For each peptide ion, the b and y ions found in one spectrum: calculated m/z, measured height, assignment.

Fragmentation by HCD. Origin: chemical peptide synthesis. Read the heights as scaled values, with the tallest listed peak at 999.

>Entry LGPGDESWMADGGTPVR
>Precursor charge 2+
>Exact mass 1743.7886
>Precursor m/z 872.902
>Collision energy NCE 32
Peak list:
[171.1128 30] "b2"
[175.1190 160] "y1"
[325.1870 20] "b4"
[371.2401 270] "y3"
[440.2140 80] "b5"
[472.2878 50] "y4"
[529.3093 80] "y5"
[586.3307 999] "y6"
[701.3577 410] "y7"
[772.3948 899] "y8"
[787.8488 609] "y15++"
[816.3596 210] "y16++"
[903.4353 989] "y9"
[1089.5146 689] "y10"
[1176.5466 769] "y11"
[1305.5892 370] "y12"
[1420.6162 200] "y13"
[1477.6376 270] "y14"
[1574.6904 30] "y15"
END

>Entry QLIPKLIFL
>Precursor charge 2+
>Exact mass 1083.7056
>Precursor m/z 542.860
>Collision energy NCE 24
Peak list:
[132.1019 210] "y1"
[242.1499 300] "b2"
[279.1703 470] "y2"
[355.2340 260] "b3"
[365.7467 280] "y6++"
[392.2544 20] "y3"
[422.2888 40] "y7++"
[477.3128 70] "b8++"
[505.3384 10] "y4"
[633.4334 40] "y5"
[693.4658 20] "b6"
[730.4861 999] "y6"
[806.5499 140] "b7"
[843.5703 340] "y7"
[953.6182 70] "b8"
[956.6543 20] "y8"
END

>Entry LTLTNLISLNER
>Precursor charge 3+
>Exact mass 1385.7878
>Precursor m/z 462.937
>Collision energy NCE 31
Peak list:
[175.1190 90] "y1"
[215.1390 50] "b2"
[266.1479 10] "y4++"
[304.1616 20] "y2"
[418.2045 140] "y3"
[531.2885 100] "y4"
[543.3137 70] "b5"
[618.3206 999] "y5"
[656.3978 110] "b6"
[731.4046 120] "y6"
[844.4887 10] "y7"
END

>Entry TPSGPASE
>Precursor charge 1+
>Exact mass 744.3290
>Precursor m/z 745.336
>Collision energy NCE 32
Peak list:
[199.1077 240] "b2"
[235.0925 260] "y2"
[343.1612 230] "b4"
[403.1823 999] "y4"
[460.2038 719] "y5"
[511.2511 509] "b6"
[598.2831 260] "b7"
[644.2886 699] "y7"
END

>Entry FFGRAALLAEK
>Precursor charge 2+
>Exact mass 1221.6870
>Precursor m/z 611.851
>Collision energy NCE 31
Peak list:
[147.1128 829] "y1"
[276.1554 360] "y2"
[347.1925 420] "y3"
[382.2161 100] "b7++"
[464.7823 80] "y9++"
[538.3166 150] "y10++"
[650.3409 170] "b6"
[763.4250 629] "b7"
[876.5090 789] "b8"
[928.5574 130] "y9"
[947.5461 859] "b9"
[1076.5887 999] "b10"
END

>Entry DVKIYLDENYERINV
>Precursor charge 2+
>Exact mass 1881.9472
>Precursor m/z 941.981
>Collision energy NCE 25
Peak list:
[343.1976 200] "b3"
[456.2816 639] "b4"
[619.3450 310] "b5"
[630.3569 190] "y5"
[769.8779 230] "b12++"
[826.4199 599] "b13++"
[834.9332 769] "y13++"
[883.4414 310] "b14++"
[884.4674 769] "y14++"
[907.4632 280] "y7"
[1036.5059 270] "y8"
[1151.5327 589] "y9"
[1264.6168 649] "y10"
[1427.6802 999] "y11"
[1540.7642 300] "y12"
END